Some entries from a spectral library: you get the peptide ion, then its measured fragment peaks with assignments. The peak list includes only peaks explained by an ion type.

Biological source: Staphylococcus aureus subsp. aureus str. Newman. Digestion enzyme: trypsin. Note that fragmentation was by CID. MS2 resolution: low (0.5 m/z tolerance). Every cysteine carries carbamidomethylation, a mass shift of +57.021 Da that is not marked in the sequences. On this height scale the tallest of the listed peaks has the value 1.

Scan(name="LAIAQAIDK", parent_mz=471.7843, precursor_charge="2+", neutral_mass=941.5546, Mz=[157.13,185.16,262.13,298.22,369.30,375.31,379.68,428.19,446.34,462.64,497.41,557.39,568.43,574.34,645.42,681.52,758.49,796.56,829.51], relInt=[0.105,0.253,0.058,0.105,0.080,0.060,0.360,0.026,0.085,0.198,0.036,0.040,0.027,0.242,0.653,0.059,1.000,0.061,0.122], annotation=["a2","b2","y2","b3","b4","y3","y7 2+","y4-H2O","y4","parent-H2O 2+","b5","y5-NH3","b6","y5","y6","b7","y7","b8","y8"])
Est. probability: 99%

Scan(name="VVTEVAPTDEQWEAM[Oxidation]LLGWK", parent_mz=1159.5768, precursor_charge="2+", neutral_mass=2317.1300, Mz=[500.41,503.44,510.39,581.42,599.37,616.46,763.58,834.50,860.57,896.01,1060.74,1141.62,1406.89,1555.83,1719.90,1790.96,1929.04], relInt=[0.044,0.042,0.047,0.044,0.122,0.062,0.049,0.103,0.062,0.103,0.076,0.234,0.130,0.053,1.000,0.372,0.082], annotation=["a5","y4","b5-H2O","b6-H2O","b6","y5","y6","y7","y14 2+","y15 2+","y18 2+","a11","y11","b14","y14","y15","b17"])
Est. probability: 99%

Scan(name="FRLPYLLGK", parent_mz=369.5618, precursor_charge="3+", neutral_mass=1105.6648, Mz=[129.13,147.14,159.19,186.22,204.11,215.63,257.73,317.23,339.23,345.80,395.71,417.38,430.31,431.33,452.36,480.36,514.38,593.41,677.41,678.55,790.48,791.51], relInt=[0.036,0.027,0.043,0.044,0.184,0.186,0.149,0.987,0.346,0.075,1.000,0.095,0.725,0.042,0.416,0.040,0.015,0.070,0.383,0.043,0.069,0.018], annotation=["y1-H2O","y1","y3 2+","y2-H2O","y2","y4 2+","b4 2+","y3","b5 2+","y6 2+","b6 2+","b3","y4","y4 isotope","b7 2+","y8 2+","b4","y5","b5","b5 isotope","b6","b6 isotope"])
Est. probability: 99%